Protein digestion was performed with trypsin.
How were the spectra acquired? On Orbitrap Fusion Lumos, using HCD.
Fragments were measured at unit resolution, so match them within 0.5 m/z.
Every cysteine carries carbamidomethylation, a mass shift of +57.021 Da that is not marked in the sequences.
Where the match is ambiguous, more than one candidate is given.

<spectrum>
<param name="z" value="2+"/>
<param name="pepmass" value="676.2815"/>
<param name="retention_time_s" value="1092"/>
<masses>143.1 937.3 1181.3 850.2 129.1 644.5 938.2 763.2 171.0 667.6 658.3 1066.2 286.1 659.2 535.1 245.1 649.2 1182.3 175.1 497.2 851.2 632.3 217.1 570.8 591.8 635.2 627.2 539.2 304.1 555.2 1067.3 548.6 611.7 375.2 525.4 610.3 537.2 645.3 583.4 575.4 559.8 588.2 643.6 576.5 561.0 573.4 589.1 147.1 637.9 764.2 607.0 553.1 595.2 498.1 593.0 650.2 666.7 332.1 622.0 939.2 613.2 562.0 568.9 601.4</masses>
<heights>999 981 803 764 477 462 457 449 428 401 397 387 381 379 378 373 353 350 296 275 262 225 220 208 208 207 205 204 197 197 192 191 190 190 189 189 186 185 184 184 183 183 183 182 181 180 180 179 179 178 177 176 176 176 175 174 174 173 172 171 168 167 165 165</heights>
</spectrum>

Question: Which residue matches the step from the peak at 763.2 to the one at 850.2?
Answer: A difference of 87.0 is observed; it matches serine (S), residue mass 87.0.

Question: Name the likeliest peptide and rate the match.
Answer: GIDESSNNCAER
ID confidence: almost certain, 99%

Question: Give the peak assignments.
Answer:
143.1  a2+
171.0  b2+
175.1  y1+
286.1  b3+
304.1  y2+
375.2  y3+
535.1  y4+
649.2  y5+
650.2  y5+ M+1
667.6  parent-H2O++
763.2  y6+
764.2  y6+ M+1
850.2  y7+
851.2  y7+ M+1
937.3  y8+
938.2  y8+ M+1
1066.2  y9+
1067.3  y9+ M+1
1181.3  y10+
1182.3  y10+ M+1

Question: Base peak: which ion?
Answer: Assignment for m/z 143.1: a2+, i.e. the first 2 residues (GI), charge 1+, minus CO.

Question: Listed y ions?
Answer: y1, y2, y3, y4, y5, y6, y7, y8, y9 and y10.

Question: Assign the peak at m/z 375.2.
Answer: The ion observed at m/z 375.2 is y3+. It represents the last 3 residues (AER), charge 1+.

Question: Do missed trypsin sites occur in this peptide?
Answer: Count: 0.